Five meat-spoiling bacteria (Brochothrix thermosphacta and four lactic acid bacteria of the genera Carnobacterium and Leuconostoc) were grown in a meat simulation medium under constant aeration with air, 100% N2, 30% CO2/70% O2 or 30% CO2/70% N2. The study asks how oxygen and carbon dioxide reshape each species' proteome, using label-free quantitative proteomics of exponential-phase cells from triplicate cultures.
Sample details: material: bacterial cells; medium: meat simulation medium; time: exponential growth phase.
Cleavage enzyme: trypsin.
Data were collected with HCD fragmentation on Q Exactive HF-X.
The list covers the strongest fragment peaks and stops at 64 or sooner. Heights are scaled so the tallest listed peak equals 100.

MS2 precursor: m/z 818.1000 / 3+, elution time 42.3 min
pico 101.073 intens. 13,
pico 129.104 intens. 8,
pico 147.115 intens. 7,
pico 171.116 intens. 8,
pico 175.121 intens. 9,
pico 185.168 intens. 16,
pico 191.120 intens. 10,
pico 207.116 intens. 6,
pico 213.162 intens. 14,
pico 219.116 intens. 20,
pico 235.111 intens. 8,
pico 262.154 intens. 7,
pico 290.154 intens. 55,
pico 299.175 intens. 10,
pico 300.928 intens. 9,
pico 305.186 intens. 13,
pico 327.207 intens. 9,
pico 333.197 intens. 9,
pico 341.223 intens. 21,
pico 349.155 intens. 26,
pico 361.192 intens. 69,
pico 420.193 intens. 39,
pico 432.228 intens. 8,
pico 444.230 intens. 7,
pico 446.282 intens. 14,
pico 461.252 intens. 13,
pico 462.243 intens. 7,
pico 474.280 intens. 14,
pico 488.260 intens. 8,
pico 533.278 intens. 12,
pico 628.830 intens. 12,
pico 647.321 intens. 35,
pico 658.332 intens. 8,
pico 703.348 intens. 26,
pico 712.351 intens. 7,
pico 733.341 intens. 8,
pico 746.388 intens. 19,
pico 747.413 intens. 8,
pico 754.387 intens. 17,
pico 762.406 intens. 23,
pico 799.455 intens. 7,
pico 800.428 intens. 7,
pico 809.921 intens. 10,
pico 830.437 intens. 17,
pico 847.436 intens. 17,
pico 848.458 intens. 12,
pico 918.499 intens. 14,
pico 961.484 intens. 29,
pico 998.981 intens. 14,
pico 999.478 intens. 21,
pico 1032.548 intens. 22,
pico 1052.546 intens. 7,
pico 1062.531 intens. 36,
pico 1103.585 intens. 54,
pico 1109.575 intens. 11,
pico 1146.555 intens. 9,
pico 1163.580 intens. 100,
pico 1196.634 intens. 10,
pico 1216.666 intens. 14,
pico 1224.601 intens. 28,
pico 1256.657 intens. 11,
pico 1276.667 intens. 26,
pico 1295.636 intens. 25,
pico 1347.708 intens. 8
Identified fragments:
| m/z | ion |
|---|---|
| 1276.667 | b13-NH3 |
| 341.223 | b4 |
| 830.437 | y7 |
| 101.073 | imm Q |
| 628.830 | y11^2 |
| 1256.657 | y11 |
| 1196.634 | b12 |
| 129.104 | y1-H2O |
| 171.116 | b2 |
| 747.413 | b15^2 |
| 147.115 | y1 |
Sequence: VAIGEDGKPTEVPTVEPVTEEQK 50%; else other 50%
Measured neutral mass: 2451.278 Da